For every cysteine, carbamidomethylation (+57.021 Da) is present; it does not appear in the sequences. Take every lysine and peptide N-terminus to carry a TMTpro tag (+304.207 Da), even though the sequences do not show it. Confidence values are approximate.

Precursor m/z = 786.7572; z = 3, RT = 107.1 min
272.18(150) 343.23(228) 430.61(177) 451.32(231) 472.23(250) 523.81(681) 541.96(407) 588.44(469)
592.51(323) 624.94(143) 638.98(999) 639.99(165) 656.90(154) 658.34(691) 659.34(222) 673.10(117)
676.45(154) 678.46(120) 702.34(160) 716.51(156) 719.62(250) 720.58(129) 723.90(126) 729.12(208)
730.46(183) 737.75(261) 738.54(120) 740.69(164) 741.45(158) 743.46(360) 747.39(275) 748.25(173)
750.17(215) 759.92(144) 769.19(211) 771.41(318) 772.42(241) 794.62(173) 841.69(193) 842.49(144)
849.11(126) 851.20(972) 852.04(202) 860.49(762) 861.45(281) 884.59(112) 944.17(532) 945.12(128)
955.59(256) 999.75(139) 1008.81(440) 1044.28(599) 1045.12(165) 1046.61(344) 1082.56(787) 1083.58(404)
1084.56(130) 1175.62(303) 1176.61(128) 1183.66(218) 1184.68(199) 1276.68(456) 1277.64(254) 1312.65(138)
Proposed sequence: WQQLWETPTLLWEAPR
Conf.: very strong, 99%
Modifications: only the fixed ones
Molecular formula: C106[13C]7H165N25[15N]2O28
Theoretical neutral mass: 2357.2493 Da
Precursor mass error: +0.2 ppm
Matched intensity: 75%
Backbone bonds with an ion: 11 of 15
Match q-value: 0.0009
Protein's organism: Homo sapiens
Observed mass: 2357.250 Da
Ions assigned:
272.18  y2
343.23  y3
472.23  y4
658.34  y5
771.41  y6
884.59  y7
1082.56  y9
541.96  y9++
1183.66  y10
592.51  y10++
1312.65  y11
656.90  y11++
750.17  y12++
747.39  b3
860.49  b4
1046.61  b5
523.81  b5++
1175.62  b6
588.44  b6++
1276.68  b7
638.98  b7++
737.75  b9++
794.62  b10++
851.20  b11++
944.17  b12++
1008.81  b13++
1044.28  b14++
730.46  b3-NH3
678.46  b8-H2O++
729.12  b9-H2O++
999.75  b13-H2O++
659.34  y5 iso1
748.25  b3 iso1
861.45  b4 iso1
1083.58  y9 iso1
1176.61  b6 iso1
1184.68  y10 iso1
1277.64  b7 iso1

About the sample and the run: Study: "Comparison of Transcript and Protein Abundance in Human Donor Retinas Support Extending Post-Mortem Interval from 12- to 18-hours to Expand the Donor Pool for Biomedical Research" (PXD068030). The sample analysed here came from Homo sapiens. Sample details: material: retina (macular punch inferior to fovea); mixed in multiplex: post-mortem interval 12 h and 18 h, 7 donors; fraction: high pH fraction 33% acetonitrile. The protein sample was treated with trypsin for digestion. The instrument was Orbitrap Eclipse, and the fragmentation method was CID. Fragment m/z values are accurate only to about 0.5.